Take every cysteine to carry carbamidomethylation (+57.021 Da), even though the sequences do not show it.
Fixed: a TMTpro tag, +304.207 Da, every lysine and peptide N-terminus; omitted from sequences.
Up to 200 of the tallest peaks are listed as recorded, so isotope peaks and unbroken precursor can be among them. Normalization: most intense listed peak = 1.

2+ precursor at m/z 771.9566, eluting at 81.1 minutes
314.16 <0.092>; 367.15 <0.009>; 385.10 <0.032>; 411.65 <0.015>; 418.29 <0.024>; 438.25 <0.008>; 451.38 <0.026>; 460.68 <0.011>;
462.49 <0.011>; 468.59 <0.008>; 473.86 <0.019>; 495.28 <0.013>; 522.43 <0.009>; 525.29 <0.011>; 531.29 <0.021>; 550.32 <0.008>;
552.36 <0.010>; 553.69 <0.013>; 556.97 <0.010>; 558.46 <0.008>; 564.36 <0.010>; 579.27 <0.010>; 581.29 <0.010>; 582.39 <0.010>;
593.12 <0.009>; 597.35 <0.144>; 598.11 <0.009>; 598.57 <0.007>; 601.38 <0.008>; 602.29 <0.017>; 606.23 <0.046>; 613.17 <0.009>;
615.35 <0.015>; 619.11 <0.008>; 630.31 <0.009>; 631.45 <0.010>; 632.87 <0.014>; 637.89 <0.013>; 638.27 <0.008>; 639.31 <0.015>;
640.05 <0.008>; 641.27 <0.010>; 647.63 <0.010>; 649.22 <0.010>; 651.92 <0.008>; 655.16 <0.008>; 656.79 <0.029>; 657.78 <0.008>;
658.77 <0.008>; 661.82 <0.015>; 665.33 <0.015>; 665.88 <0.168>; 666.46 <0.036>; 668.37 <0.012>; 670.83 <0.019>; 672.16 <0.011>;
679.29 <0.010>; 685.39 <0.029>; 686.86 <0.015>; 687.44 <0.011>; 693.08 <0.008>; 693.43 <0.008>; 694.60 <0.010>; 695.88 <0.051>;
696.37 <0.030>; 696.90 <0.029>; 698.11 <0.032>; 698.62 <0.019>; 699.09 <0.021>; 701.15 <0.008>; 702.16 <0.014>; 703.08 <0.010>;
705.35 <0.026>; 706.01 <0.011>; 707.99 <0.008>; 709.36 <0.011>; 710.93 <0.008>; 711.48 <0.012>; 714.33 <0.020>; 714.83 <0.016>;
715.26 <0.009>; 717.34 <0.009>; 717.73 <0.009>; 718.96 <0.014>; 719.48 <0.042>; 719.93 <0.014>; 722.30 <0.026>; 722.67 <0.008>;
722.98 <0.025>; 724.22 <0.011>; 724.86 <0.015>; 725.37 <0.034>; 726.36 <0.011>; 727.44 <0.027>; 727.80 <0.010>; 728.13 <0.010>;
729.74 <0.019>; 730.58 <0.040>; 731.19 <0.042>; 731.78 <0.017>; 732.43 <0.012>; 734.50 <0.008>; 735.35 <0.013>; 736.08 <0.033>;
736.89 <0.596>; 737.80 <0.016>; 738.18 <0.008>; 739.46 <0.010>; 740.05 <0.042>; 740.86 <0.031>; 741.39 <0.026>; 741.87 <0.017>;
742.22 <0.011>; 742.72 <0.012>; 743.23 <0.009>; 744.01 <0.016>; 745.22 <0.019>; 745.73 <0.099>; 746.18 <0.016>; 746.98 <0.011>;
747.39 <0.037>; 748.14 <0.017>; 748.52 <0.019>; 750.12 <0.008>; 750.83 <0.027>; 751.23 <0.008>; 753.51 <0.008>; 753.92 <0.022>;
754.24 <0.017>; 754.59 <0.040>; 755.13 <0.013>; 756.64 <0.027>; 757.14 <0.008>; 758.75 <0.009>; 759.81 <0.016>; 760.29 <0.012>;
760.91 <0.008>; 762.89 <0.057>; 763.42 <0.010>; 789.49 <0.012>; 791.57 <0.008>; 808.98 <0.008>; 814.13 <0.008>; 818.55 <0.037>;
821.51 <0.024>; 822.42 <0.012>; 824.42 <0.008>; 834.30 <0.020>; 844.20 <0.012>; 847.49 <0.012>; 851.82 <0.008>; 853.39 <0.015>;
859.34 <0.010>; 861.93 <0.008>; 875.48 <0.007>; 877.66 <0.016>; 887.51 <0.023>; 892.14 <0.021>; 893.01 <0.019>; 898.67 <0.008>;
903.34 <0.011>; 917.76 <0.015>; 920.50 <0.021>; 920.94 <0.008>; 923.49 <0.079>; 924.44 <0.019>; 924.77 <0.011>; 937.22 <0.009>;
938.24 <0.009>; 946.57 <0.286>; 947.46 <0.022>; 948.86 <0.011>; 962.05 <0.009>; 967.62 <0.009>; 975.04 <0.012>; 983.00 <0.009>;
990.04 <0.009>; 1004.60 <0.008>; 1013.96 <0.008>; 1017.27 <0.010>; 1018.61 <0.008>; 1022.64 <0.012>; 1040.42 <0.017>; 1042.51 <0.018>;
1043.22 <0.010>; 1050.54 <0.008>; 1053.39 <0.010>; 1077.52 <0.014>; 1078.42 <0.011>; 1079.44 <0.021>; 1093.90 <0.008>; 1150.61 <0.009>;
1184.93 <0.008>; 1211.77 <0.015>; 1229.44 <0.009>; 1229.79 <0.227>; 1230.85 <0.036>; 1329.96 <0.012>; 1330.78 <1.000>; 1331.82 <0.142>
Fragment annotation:
ion	m/z
y3	314.16
y6	597.35
y8	725.37
y10	923.49
b1	418.29
b4	719.48
b5	818.55
b7	946.57
b10	1229.79
b11	1330.78
y8 isotope	726.36
y10 isotope	924.44
b7 isotope	947.46
b10 isotope	1230.85
b11 isotope	1331.82
Best hit: LTTVVGAPSVTPP
Reliability: 0.99
Alternatives: none in contention
Mods: only the fixed ones; Molecular formula: C64[13C]7H120N14[15N]2O21; Monoisotopic mass: 1541.8989 Da; Mass error: -0.2 ppm; Backbone bonds with an ion: 7 of 12; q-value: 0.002; Organism: Streptomyces formicae; Measured neutral mass: 1541.899 Da; Termini: one end was not made by the enzyme

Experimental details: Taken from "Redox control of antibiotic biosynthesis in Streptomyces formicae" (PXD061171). Sample origin: Streptomyces formicae. Experimental condition: material: whole-cell biomass; medium: SFM agar; time: 5 days growth. The digest was prepared with trypsin. The instrument was Orbitrap Eclipse, and the fragmentation method was CID. Fragment masses are of low resolution, good to about 0.5 m/z.